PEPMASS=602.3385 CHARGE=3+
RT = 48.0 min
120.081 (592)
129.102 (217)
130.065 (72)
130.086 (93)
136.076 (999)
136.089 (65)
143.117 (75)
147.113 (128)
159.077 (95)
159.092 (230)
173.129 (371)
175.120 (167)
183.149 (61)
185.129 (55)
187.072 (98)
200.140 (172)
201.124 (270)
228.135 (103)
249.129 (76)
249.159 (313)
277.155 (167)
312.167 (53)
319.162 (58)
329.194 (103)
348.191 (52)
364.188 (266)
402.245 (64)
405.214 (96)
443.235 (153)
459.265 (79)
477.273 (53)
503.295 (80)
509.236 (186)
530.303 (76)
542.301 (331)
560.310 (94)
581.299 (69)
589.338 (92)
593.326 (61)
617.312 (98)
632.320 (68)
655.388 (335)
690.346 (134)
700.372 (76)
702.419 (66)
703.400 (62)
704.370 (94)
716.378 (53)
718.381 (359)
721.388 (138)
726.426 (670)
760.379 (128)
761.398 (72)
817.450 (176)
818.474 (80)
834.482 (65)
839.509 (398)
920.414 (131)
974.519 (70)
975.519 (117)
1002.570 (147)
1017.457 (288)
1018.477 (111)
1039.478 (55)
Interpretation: IYQLAIGGTAVGTGLNTR
ID confidence: almost certain, 99%
Calculated mass: 1803.9843 Da; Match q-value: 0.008
Annotation:
imm Y: 136.076
y1: 175.120
IGG internal: 228.135
a2: 249.159
b2: 277.155
b3: 405.214
y4: 503.295
y5-H2O: 542.301
y5: 560.310
b5: 589.338
y7-H2O: 700.372
b6: 702.419
y7: 718.381
y8: 817.450

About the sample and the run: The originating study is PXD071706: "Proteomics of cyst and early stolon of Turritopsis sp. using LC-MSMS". Enzyme used for proteolysis: trypsin. The spectra come from LTQ Orbitrap, and fragmentation was by HCD.